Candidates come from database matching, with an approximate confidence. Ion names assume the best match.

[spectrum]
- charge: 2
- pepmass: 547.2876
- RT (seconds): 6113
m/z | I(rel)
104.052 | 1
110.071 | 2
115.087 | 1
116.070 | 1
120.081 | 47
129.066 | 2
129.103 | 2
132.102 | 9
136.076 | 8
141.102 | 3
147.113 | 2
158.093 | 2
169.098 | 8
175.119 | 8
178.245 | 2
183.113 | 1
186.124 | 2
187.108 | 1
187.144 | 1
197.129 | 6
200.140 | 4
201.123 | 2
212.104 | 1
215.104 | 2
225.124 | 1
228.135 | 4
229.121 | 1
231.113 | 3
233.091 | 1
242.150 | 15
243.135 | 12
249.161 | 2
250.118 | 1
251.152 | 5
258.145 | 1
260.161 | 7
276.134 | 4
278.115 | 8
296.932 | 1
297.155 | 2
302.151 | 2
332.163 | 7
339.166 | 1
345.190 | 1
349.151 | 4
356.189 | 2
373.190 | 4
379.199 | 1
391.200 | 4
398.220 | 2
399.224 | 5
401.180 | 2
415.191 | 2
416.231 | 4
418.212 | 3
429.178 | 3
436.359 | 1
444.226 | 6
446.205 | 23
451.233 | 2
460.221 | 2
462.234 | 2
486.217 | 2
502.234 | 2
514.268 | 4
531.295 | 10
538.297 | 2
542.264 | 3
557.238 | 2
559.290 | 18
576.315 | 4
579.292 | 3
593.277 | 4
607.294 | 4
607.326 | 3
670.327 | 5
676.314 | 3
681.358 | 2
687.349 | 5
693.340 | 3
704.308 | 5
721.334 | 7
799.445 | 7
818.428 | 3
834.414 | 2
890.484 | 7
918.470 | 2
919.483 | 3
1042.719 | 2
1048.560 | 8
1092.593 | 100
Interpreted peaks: {"132.102": "y1", "260.161": "y2", "818.428": "y7", "129.066": "b2", "276.134": "b3", "373.190": "b4", "444.226": "b5", "607.294": "b6", "721.334": "b7", "834.414": "b8", "242.150": "y2-H2O", "243.135": "y2-NH3", "704.308": "b7-NH3", "345.190": "a4", "416.231": "a5", "579.292": "a6", "693.340": "a7", "302.151": "internal GFP", "332.163": "internal PAY", "349.151": "internal AYN", "391.200": "internal YNL", "446.205": "internal PAYN", "462.234": "internal AYNL", "559.290": "internal PAYNL", "687.349": "internal PAYNLQ", "120.081": "immonium F", "136.076": "immonium Y"}
Sequences that fit:
* AGFPAYNLQL - very high, 99%
Calculated monoisotopic mass: 1092.5604 Da | Share of listed intensity explained: 42% | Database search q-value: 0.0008 | Order taken from the database: A1-G2

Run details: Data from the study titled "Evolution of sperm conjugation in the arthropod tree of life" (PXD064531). Recorded for this sample: organism: Cuerna striata; material: spermatostyles (pooled from several males); extract: SDS-PAGE gel slice, in-gel tryptic digest; fraction: gel slice 3. The proteins underwent trypsin digestion. Recorded on Orbitrap Fusion Lumos.